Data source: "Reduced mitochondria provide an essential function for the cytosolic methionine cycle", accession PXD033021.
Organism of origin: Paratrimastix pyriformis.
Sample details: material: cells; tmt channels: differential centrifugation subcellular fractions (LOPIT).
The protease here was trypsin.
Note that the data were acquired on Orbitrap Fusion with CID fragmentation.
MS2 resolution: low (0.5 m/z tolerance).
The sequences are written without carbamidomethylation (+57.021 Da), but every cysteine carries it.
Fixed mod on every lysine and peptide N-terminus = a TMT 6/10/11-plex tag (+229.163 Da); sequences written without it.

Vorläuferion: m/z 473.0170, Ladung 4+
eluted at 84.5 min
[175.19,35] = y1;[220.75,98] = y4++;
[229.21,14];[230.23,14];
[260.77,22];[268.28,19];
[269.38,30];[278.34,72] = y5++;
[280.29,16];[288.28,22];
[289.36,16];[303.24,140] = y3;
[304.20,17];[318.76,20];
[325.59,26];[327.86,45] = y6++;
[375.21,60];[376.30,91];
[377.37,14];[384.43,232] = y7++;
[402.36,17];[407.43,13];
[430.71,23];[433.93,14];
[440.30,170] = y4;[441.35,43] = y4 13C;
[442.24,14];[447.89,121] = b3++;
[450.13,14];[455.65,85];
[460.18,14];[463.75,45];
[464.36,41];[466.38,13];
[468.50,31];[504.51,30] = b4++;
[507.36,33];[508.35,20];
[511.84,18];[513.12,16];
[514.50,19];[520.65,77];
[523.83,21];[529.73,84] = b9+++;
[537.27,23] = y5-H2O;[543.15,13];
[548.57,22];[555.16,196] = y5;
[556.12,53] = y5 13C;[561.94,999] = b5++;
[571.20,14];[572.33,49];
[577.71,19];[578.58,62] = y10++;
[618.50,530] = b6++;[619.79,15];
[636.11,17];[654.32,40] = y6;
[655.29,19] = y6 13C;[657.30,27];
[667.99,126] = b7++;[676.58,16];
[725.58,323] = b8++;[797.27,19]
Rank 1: KFCLDLVDHGAR
ID confidence: near certain, 99%
Formula: C78[13C]8H139N21[15N]2O22S | Error: -0.3 ppm | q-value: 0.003 | Protein: Uncharacterized protein (PAPYR_12269, A0ABQ8U244) | Protein positions: 171-182 | Protein's organism: Paratrimastix pyriformis | Residues the ladder does not order: K1-F2, G10-A11